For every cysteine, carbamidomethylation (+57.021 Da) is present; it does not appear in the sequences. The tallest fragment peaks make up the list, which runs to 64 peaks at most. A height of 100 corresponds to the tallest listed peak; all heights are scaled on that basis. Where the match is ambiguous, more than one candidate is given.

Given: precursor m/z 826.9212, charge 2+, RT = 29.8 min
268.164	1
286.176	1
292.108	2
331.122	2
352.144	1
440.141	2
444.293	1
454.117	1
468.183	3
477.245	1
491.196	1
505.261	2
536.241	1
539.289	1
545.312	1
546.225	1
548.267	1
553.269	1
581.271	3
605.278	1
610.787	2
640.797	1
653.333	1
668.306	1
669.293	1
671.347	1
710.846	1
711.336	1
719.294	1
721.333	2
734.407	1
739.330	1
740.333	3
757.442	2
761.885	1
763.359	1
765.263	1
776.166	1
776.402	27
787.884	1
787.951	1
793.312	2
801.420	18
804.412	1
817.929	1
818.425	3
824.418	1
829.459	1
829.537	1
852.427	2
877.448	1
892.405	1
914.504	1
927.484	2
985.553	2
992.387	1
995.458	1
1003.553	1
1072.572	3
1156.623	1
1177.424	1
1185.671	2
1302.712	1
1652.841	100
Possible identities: {"HGSADLSAIPGVASGGTR": "90%"}
PTMs: none
Mass error: +0.0 ppm
Share of listed intensity explained: 62%
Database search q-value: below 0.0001
Protein's organism: Caulobacter vibrioides
Residues the ladder does not order: H1-D5, P10-A13, S14-R18
Labelled peaks:
468.183  b5
477.245  y5
581.271  b6
668.306  b7
721.333  b8-H2O
739.330  b8
801.420  y9
817.929  p-H2O++
818.425  p-NH3++
852.427  b9
914.504  y10
985.553  y11
1072.572  y12
1185.671  y13
1652.841  p

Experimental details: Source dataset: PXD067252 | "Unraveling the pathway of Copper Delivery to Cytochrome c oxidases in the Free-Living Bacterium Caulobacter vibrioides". Biological source: Caulobacter vibrioides NA1000. Conditions of this sample: strain: NA1000; material: whole cells. Proteins were subjected to digestion with trypsin. These spectra were measured on timsTOF Pro.